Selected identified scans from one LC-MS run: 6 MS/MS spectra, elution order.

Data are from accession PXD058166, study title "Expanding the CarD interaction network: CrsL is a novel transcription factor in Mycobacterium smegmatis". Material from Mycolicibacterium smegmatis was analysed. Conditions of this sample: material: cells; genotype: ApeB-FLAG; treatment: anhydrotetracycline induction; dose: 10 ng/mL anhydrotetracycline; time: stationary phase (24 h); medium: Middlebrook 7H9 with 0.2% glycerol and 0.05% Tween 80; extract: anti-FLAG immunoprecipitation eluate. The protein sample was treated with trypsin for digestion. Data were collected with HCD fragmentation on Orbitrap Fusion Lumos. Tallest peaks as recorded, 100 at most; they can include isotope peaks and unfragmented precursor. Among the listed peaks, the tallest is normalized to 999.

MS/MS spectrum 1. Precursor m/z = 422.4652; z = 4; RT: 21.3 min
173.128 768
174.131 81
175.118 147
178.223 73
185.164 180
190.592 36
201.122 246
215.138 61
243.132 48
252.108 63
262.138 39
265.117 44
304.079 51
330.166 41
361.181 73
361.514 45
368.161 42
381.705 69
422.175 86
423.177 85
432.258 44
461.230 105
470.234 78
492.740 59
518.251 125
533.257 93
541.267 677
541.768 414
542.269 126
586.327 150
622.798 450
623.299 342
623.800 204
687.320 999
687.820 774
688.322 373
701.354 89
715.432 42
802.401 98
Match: ISIEYPHRGVEC[+57.0215]AR, highly likely, 90%
Share of listed intensity explained: 79%
Source protein: Glycerol-3-phosphate dehydrogenase (MSMEG_1736, A0QT70)
Fragment matches: y11++ (687.320); y11++ isotope (687.820); a2+ (173.128); y9++ (541.267); y10++ (622.798); y9++ isotope (541.768); y11++ 2nd isotope (688.322); y10++ isotope (623.299); b2+ (201.122); y10++ 2nd isotope (623.800); y1+ (175.118); y9++ 2nd isotope (542.269); a2+ isotope (174.131); y9+++ (361.181); int(IE-CO) (215.138); y8++ (492.740); int(IE) (243.132); y9+++ isotope (361.514); int(SIE) (330.166)

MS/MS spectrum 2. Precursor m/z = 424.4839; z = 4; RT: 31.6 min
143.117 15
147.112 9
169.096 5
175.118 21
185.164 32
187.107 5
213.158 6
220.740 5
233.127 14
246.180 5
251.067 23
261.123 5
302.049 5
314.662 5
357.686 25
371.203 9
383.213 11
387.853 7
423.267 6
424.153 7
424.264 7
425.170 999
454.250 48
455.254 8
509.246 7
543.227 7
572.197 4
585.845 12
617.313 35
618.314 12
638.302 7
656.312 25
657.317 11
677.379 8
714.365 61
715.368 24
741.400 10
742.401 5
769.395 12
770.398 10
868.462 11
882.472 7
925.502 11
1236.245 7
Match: VILSHGGGFLPYAAHR, highly likely, 90%
Share of listed intensity explained: 20%
Source protein: Amidohydrolase 2 (MSMEG_4043, A0QZJ1)
Fragment matches: y6+ (714.365); y4+ (454.250); y5+ (617.313); a2+ (185.164); y6++ (357.686); y6+ isotope (715.368); y1+ (175.118); int(PY-CO) (233.127); y5+ isotope (618.314); y3+ (383.213); b9+ (868.462); y4+ isotope (455.254); b2+ (213.158); int(PY) (261.123)

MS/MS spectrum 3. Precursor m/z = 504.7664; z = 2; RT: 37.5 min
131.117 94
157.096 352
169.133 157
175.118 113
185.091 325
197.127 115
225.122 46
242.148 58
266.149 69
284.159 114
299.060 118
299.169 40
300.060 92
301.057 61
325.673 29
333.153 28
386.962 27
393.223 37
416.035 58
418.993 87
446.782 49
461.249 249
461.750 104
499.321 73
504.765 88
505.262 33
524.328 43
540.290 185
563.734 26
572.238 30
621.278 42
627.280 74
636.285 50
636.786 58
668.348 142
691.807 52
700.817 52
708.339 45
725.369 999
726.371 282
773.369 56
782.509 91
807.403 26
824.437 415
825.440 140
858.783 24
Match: SPVGQFFAR, almost certain, 99%
Share of listed intensity explained: 74%
Fragment matches: y6+ (725.369); y7+ (824.437); a2+ (157.096); b2+ (185.091); y6+ isotope (726.371); y8++ (461.249); y4+ (540.290); int(PV-CO) (169.133); y5+ (668.348); y7+ isotope (825.440); int(PV) (197.127); b3+ (284.159); y1+ (175.118); y8++ isotope (461.750); p++ (504.765); b3-H2O+ (266.149); y6-NH3+ (708.339); y3+ (393.223); p++ isotope (505.262); int(GQF) (333.153); y7-NH3+ (807.403)

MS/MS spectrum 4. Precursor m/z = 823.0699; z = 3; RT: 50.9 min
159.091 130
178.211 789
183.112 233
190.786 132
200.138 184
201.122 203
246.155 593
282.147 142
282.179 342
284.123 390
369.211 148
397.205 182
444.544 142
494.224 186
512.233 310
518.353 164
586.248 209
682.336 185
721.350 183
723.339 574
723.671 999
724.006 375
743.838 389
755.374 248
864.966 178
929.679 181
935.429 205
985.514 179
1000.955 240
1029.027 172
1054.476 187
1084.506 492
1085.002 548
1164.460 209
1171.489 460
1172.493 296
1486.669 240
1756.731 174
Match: ISVPADLDAVTTIGDEDHSGIDAR, highly likely, 90%
Share of listed intensity explained: 63%
Source protein: Beta-lactamase (MSMEG_6575, A0R6J9)
Fragment matches: y21+++ isotope (723.671); y2+ (246.155); y21+++ (723.339); y21++ isotope (1085.002); y21++ (1084.506); y11+ (1171.489); int(PAD) (284.123); y14++ (743.838); y21+++ 2nd isotope (724.006); b3-H2O+ (282.179); int(PADLD) (512.233); y11+ isotope (1172.493); y7+ (755.374); y14+ (1486.669); b2-H2O+ (183.112); y11++ (586.248); b2+ (201.122); int(PADL) (397.205)

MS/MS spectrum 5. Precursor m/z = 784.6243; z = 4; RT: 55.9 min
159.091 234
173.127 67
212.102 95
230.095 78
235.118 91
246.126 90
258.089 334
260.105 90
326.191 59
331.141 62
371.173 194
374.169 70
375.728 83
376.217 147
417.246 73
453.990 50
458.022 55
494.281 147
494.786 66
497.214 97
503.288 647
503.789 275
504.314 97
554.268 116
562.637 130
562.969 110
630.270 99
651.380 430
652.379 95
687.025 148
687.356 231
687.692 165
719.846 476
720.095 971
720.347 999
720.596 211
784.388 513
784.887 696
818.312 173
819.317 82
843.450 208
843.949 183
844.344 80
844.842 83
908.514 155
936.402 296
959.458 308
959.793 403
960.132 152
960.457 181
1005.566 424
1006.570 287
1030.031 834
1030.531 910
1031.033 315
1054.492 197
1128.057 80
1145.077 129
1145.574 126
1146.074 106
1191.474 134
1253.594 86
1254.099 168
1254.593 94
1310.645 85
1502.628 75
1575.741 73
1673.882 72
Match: AGMPC[+57.0215]LGC[+57.0215]TEPEFPHFDLAPGTVFKTQK, highly likely, 90%
Share of listed intensity explained: 77%
Source protein: NADH ubiquinone oxidoreductase 20 kDa subunit (MSMEI_2206, I7G634)
Fragment matches: y25++++ 2nd isotope (720.347); y25++++ isotope (720.095); y18++ isotope (1030.531); y18++ (1030.031); y9++ (503.288); y25++++ (719.846); y5+ (651.380); y9+ (1005.566); y25+++ isotope (959.793); int(PC[+57.0215]) (258.089); y18++ 2nd isotope (1031.033); y25+++ (959.458); y9+ isotope (1006.570); y9++ isotope (503.789); y18+++ isotope (687.356); y25++++ 3rd isotope (720.596); y15++ (843.450); int(PC[+57.0215]L) (371.173); y15++ isotope (843.949); y22++ isotope (1254.099); y18+++ 2nd isotope (687.692); y8+ (908.514); y25+++ 2nd isotope (960.132); y18+++ (687.025); y3+ (376.217); y9-H2O++ (494.281); y15+++ (562.637); y20++ (1145.077); y20++ isotope (1145.574); y15+++ isotope (562.969); y20++ 2nd isotope (1146.074); b6+ (630.270); int(PHFD) (497.214); y4+ (504.314); y5+ isotope (652.379); y22++ 2nd isotope (1254.593); int(PH) (235.118); b3+ (260.105); y22++ (1253.594); y6++ (375.728); int(PC[+57.0215]-CO) (230.095); y7-H2O++ (417.246); int(PEF) (374.169); y9-H2O++ isotope (494.786); int(C[+57.0215]LG) (331.141); y5++ (326.191)

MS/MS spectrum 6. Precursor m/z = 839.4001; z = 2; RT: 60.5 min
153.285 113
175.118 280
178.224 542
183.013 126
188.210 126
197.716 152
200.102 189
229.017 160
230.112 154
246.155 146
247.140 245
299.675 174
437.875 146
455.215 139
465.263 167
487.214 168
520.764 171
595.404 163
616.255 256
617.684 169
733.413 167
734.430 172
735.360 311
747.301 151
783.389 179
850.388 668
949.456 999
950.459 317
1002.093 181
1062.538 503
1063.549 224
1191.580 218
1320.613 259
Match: SAAQEEIVDMMLNAR, almost certain, 99%
Share of listed intensity explained: 58%
Source protein: Putative succinate-semialdehyde dehydrogenase [NADP(+)] (gabD2, A0R4Q0)
Fragment matches: y8+ (949.456); y7+ (850.388); y9+ (1062.538); y8+ isotope (950.459); y6+ (735.360); y1+ (175.118); y11+ (1320.613); b6+ (616.255); y9+ isotope (1063.549); y10+ (1191.580); int(AQ) (200.102); b5+ (487.214); b3+ (230.112); y2+ (246.155)